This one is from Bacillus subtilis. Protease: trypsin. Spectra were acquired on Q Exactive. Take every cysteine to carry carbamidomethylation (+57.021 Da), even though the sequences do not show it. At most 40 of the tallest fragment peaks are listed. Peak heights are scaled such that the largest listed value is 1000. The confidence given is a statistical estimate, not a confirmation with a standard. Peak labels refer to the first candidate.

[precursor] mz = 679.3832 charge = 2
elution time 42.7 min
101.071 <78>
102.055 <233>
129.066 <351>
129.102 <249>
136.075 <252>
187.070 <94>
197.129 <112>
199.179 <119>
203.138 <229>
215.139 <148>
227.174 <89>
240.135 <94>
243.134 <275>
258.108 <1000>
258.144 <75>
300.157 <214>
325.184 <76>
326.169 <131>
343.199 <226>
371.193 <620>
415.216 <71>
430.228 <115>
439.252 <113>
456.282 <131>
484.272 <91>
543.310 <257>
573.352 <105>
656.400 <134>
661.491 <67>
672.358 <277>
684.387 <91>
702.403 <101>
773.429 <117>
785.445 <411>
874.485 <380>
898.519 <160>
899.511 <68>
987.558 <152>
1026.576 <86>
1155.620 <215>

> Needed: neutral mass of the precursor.
1356.752 Da, from (m/z − 1.00728) × 2.

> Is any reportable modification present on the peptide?
No.

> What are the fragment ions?
mz,ion
203.138,y2 +LA
573.352,y5 +KIE
702.403,y6 +E
773.429,y7 +A
874.485,y8 +T
987.558,y9 +I
129.066,b2 +AG
258.108,b3 +E
371.193,b4 +L
484.272,b5 +I
1026.576,b10
1155.620,b11 +E
684.387,y6-H2O
343.199,y6-NH3++
101.071,a2
456.282,a5
187.070,int. GE
197.129,int. IT-H2O
199.179,int. LI-CO
215.139,int. IT
227.174,int. LI
240.135,int. EK-H2O
243.134,int. EL
258.144,int. EK
300.157,int. GEL
415.216,int. ITAE
430.228,int. TAEK
102.055,Imm-E

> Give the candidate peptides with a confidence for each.
AGELITAEKIELA (prob. 99%)

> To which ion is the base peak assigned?
For m/z 258.108, the assignment is b3: the first 3 residues (AGE), charge 1+.

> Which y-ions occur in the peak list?
y2, y5, y6, y7, y8 and y9.